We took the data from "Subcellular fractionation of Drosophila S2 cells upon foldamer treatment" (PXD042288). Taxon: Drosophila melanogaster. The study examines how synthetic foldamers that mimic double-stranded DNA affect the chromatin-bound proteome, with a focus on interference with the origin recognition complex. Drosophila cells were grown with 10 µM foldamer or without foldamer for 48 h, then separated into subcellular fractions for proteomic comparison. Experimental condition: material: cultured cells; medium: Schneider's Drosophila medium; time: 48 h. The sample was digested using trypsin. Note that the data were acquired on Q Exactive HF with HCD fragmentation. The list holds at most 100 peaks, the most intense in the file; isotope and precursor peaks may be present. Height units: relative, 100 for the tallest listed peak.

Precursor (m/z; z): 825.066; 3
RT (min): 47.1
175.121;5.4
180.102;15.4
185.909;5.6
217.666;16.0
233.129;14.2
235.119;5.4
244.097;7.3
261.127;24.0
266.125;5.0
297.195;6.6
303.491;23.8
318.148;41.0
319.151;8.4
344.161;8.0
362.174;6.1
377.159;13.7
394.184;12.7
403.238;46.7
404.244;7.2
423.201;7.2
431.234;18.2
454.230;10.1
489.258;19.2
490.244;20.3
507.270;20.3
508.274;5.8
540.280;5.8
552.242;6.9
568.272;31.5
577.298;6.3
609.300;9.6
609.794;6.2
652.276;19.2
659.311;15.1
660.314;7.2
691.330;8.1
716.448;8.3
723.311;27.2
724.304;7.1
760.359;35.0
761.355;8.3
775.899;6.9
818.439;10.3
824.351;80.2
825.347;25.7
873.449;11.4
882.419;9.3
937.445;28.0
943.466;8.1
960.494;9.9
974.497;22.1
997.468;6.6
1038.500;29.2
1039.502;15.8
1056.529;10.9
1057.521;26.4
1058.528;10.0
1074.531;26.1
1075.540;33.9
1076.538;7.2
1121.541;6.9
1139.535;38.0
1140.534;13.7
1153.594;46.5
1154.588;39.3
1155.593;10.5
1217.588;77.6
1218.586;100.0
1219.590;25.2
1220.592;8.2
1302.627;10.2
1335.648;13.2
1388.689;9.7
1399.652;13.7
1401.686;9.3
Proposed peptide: QHQIPGGLENPYTTLTANDM(ox)TR
Reliability: 0.99
Other contenders: -
PTMs: oxidation on M20
Molecular formula: C104H165N31O37S
Monoisotopic mass: 2472.1703 Da
Matched intensity: 50%
Cleavages seen: 13 of 21
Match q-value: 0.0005
Protein: Alpha-actinin, sarcomeric (Actn, P18091)
Neutral mass: 2472.176 Da
Matched peaks:
* 175.121 = y1
* 266.125 = b2
* 344.161 = int. PYT-H2O
* 362.174 = int. PYT
* 377.159 = b3-NH3
* 394.184 = b3
* 423.201 = y3
* 454.230 = int. LENP
* 489.258 = b4-H2O
* 490.244 = b4-NH3
* 507.270 = b4
* 508.274 = b4 isotope
* 568.272 = int. PGGLEN
* 577.298 = b11-H2O 2+
* 652.276 = y5
* 659.311 = b12-NH3 2+
* 691.330 = y12-H2O 2+
* 723.311 = y6
* 760.359 = b14-NH3 2+
* 873.449 = y8-CH4SO
* 937.445 = y8
* 943.466 = b9-NH3
* 960.494 = b9
* 974.497 = y9-CH4SO
* 1038.500 = y9
* 1039.502 = y9 isotope
* 1056.529 = b10-H2O
* 1057.521 = b10-NH3
* 1058.528 = b10-NH3 isotope
* 1074.531 = b10
* 1075.540 = y10-CH4SO
* 1076.538 = y10-CH4SO isotope
* 1121.541 = y10-H2O
* 1139.535 = y10
* 1140.534 = y10 isotope
* 1153.594 = b11-H2O
* 1154.588 = b11-H2O isotope
* 1155.593 = b11-H2O 2nd isotope
* 1302.627 = y11
* 1399.652 = y12